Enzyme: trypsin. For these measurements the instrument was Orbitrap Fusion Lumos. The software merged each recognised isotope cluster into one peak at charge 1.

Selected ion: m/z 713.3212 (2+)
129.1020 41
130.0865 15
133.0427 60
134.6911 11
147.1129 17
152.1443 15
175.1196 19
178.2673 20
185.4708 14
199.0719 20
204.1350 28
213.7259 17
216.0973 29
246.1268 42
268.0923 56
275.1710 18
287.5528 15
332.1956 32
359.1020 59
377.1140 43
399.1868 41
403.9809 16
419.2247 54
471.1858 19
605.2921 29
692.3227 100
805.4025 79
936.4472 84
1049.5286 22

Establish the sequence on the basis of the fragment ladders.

Precursor m/z 713.3212 at 2+ works out to 1424.628 Da neutral mass.

y series | from C-terminus | start H2O + H+ (19.018):
y1 147.1129: +128.0951 = K
y2 204.1350: +57.0221 = G
y3 275.1710: +71.0360 = A
y4 332.1956: +57.0246 = G
y5 419.2247: +87.0291 = S
y? 605.2921: +186.0674 = maybe W, or A + D, or E + G; order not shown
y? 692.3227: +87.0306 = S
y? 805.4025: +113.0798 = L/I
y? 936.4472: +131.0447 = M
y? 1049.5286: +113.0814 = L/I
MH+ exceeds the last y ion by 376.11, corresponding to a stretch that the mass alone does not identify

From these steps alone: {376.11}LMLS{186.0674}SGAGK. L stands for leucine or isoleucine, which have the same mass.

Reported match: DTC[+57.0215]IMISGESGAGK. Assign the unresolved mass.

376.11 Da is DTC[+57.0215], whose residues add up to 376.105.
186.0674 Da is GE, whose residues add up to 186.064.
Total: 1424.628 Da calculated, 1424.628 Da from the precursor.

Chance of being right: 99%
Peaks accounted for:
129.1020	y1-H2O
130.0865	y1-NH3
133.0427	immonium C(cam)
147.1129	y1
199.0719	b2-H2O
204.1350	y2
216.0973	SGA internal
275.1710	y3
332.1956	y4
359.1020	b3-H2O
377.1140	b3
419.2247	y5
605.2921	y7
692.3227	y8
805.4025	y9
936.4472	y10
1049.5286	y11